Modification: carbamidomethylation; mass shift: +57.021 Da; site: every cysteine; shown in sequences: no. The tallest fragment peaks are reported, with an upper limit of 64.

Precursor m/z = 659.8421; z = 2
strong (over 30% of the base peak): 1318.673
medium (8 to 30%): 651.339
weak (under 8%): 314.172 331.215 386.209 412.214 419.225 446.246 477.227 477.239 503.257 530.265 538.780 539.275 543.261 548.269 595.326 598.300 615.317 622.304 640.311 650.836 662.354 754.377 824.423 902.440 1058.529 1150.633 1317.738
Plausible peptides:
* EIAYALPDDRR 0.99
PTMs: none
Elemental formula: C57H91N17O19
Precursor mass error: +1.5 ppm
Backbone bonds with an ion: 7 of 10
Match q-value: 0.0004
Protein: Ring hydroxylating dioxygenase, alpha-subunit (CCNA_03222, A0A0H3CB50)
Species: Caulobacter vibrioides
Observed mass: 1317.670 Da
Residues whose order the peaks leave open: L6-D8
Explained peaks:
mz,ion
314.17,b3
331.22,y2
386.21,y6²⁺
446.25,y3
477.24,b4
503.26,y8²⁺
530.27,b5-H2O
538.78,y9²⁺
543.26,y4-H2O
548.27,b5
595.33,y10²⁺
640.31,y5-H2O
650.84,p-H2O²⁺
651.34,p-NH3²⁺
754.38,y6-NH3
824.42,y7-H2O
1058.53,y9-H2O
1318.67,p

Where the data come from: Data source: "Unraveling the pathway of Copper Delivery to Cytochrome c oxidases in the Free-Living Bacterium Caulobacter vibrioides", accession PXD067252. The sample was sourced from Caulobacter vibrioides NA1000. The study examines how Caulobacter vibrioides delivers copper to its aa3-type and cbb3-type cytochrome c oxidases, including the roles of the FixI ATPase, the PccA chaperone, CtaG and the outer membrane receptor TccA. Label-free proteomics compared whole-cell proteomes of wild type and Cu-trafficking or oxidase mutants, and of cells grown aerobically or microaerobically in PYE medium. Sample conditions: strain: NA1000; material: whole cells. Enzyme: trypsin. The mass spectrometer used for acquisition was timsTOF Pro.